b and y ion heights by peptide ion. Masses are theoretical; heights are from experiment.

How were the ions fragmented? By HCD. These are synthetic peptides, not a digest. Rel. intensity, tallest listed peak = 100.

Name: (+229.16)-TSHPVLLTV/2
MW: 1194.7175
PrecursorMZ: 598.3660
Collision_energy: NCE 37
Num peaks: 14
219.134 11 y2+
326.684 18 b4++
331.218 2 b1+
376.219 100 b5++
418.250 9 b2+
432.761 54 b6++
433.261 19 y8++
489.303 4 b7++
555.309 80 b3+
652.362 2 b4+
751.430 8 b5+
864.514 4 b6+
865.514 2 y8+
977.598 1 b7+

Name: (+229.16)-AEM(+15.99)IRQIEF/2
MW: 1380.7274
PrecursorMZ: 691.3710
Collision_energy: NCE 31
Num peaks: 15
166.086 8 y1+
295.129 9 y2+
301.207 28 b1+
408.213 5 y3+
423.739 30 b5++
430.250 43 b2+
487.768 11 b6++
544.310 20 b7++
608.831 100 b8++
690.369 22 b4+
692.373 18 y5+
805.457 19 y6+
846.471 7 b5+
952.492 15 y7+
1081.535 11 y8+

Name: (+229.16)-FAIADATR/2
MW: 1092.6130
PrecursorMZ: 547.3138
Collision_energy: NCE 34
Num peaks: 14
175.119 34 y1+
276.167 2 y2+
347.204 100 y3+
377.239 18 b1+
448.276 19 b2+
462.231 3 y4+
533.268 7 y5+
561.360 19 b3+
632.397 12 b4+
646.352 7 y6+
717.389 17 y7+
747.424 80 b5+
818.461 16 b6+
919.509 8 b7+

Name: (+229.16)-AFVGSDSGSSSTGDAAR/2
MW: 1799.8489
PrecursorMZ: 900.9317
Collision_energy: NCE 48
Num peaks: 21
175.119 66 y1+
246.156 8 y2+
301.207 100 b1+
317.193 72 y3+
432.220 2 y4+
448.276 52 b2+
489.242 5 y5+
547.344 17 b3+
590.289 3 y6+
604.366 10 b4+
677.321 2 y7+
691.398 4 b5+
764.353 2 y8+
806.425 13 b6+
851.385 1 y9+
893.457 2 b7+
908.407 2 y10+
950.478 3 b8+
995.439 7 y11+
1037.510 1 b9+
1254.519 1 y14+

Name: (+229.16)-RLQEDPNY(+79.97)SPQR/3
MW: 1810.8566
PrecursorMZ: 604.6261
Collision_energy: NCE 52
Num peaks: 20
175.119 70 y1+
193.639 28 b1++
200.619 2 y3++
250.181 4 b2++
303.178 9 y2+
314.211 10 b3++
378.732 20 b4++
386.271 15 b1+
436.245 100 b5++
484.772 12 b6++
487.262 15 y4+
499.355 38 b2+
541.793 22 b7++
627.414 4 b3+
730.292 7 y5+
756.457 5 b4+
844.335 9 y6+
871.484 16 b5+
941.388 11 y7+
1082.579 2 b7+

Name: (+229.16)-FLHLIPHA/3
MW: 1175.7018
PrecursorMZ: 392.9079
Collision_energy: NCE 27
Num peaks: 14
227.114 5 y2+
314.194 75 b3++
324.167 14 y3+
344.200 7 y6++
370.736 42 b4++
377.239 36 b1+
427.279 4 b5++
437.251 44 y4+
475.805 1 b6++
490.323 100 b2+
550.335 13 y5+
627.382 58 b3+
687.394 3 y6+
740.466 51 b4+

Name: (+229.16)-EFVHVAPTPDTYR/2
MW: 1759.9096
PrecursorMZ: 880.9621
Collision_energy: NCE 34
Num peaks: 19
175.119 26 y1+
338.182 8 y2+
359.213 50 b1+
439.230 61 y3+
506.281 70 b2+
578.791 7 y10++
605.350 77 b3+
651.310 11 y5+
661.851 6 b10++
742.409 100 b4+
841.477 64 b5+
849.410 65 y7+
912.514 54 b6+
920.447 91 y8+
1019.516 52 y9+
1156.575 62 y10+
1255.643 19 y11+
1322.694 10 b10+
1402.711 17 y12+

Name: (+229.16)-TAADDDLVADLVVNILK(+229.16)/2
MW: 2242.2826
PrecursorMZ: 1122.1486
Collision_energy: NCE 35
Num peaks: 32
331.218 24 b1+
376.276 94 y1+
402.255 25 b2+
473.292 20 b3+
489.360 55 y2+
588.319 50 b4+
602.444 27 y3+
703.346 46 b5+
716.487 49 y4+
815.555 37 y5+
818.373 100 b6+
914.624 19 y6+
931.457 61 b7+
1027.708 29 y7+
1030.525 55 b8+
1101.562 20 b9+
1142.735 15 y8+
1213.772 31 y9+
1216.589 79 b10+
1312.840 12 y10+
1329.674 38 b11+
1425.924 17 y11+
1428.742 32 b12+
1527.810 17 b13+
1540.951 11 y12+
1641.853 12 b14+
1655.978 8 y13+
1754.937 8 b15+
1771.005 5 y14+
1842.042 3 y15+
1868.021 5 b16+
1913.079 4 y16+

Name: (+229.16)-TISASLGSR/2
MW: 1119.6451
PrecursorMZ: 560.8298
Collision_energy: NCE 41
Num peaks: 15
175.119 83 y1+
262.151 8 y2+
319.172 14 y3+
331.218 68 b1+
432.257 13 y4+
444.302 33 b2+
519.289 14 y5+
531.334 45 b3+
590.326 15 y6+
602.371 59 b4+
677.358 43 y7+
689.403 100 b5+
790.442 37 y8+
802.487 12 b6+
859.509 19 b7+

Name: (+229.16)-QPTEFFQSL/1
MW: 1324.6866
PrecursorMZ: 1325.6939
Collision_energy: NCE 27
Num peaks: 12
347.193 2 y3+
358.229 100 b1+
455.282 4 b2+
494.261 2 y4+
556.329 17 b3+
641.329 4 y5+
685.372 59 b4+
832.440 60 b5+
968.472 67 y8+
979.509 54 b6+
1107.567 58 b7+
1194.599 30 b8+